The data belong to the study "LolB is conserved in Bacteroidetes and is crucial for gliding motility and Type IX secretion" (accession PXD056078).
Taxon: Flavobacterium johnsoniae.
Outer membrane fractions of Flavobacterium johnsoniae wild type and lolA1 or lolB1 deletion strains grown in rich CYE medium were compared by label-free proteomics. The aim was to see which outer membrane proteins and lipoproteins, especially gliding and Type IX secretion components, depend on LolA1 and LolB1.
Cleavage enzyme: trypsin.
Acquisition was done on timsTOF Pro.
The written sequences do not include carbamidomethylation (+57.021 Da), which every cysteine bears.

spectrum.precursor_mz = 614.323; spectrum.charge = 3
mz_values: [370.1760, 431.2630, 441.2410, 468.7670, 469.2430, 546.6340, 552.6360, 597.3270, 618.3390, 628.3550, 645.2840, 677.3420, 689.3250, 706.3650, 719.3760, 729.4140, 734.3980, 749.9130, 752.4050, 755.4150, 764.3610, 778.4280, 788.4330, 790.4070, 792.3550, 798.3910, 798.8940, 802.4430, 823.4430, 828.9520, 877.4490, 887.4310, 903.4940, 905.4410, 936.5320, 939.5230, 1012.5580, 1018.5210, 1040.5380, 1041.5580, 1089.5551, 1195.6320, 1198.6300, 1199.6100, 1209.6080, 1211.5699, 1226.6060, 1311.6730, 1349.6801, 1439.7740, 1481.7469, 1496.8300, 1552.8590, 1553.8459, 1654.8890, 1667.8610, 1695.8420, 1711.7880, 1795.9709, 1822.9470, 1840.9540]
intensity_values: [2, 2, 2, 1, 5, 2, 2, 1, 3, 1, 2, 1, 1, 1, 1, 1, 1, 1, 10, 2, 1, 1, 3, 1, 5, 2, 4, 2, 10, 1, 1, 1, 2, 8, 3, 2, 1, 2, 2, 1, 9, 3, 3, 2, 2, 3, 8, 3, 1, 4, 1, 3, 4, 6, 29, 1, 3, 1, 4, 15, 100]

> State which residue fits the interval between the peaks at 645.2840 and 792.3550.
The distance between the peaks is 147.0710, which fits the residue mass of phenylalanine (F), 147.0684.

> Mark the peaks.
y_4 (431.26), y_7 (752.41), y_8 (823.44), y_9 (936.53), y_9^2 (468.77), y_14 (1496.83), y_15 (1553.85), y_16 (1654.89), b_7 (645.28), b_8 (792.36), b_9 (905.44), b_10 (1018.52), b_11 (1089.56), b_12 (1226.61), b_15 (1481.75), b_16^2 (798.39), y_6-H2O (597.33), y_7-H2O (734.40), b_9-H2O (887.43), b_12-NH3 (1209.61), a_8 (764.36), a_12 (1198.63), prec (1840.95), internal-PSANV (469.24)

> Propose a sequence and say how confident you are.
GETGGKDFIIAHPSANVK [0.99]

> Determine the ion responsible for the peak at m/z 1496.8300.
Assignment for m/z 1496.8300: y_14, i.e. the last 14 residues (GKDFIIAHPSANVK), charge 1+.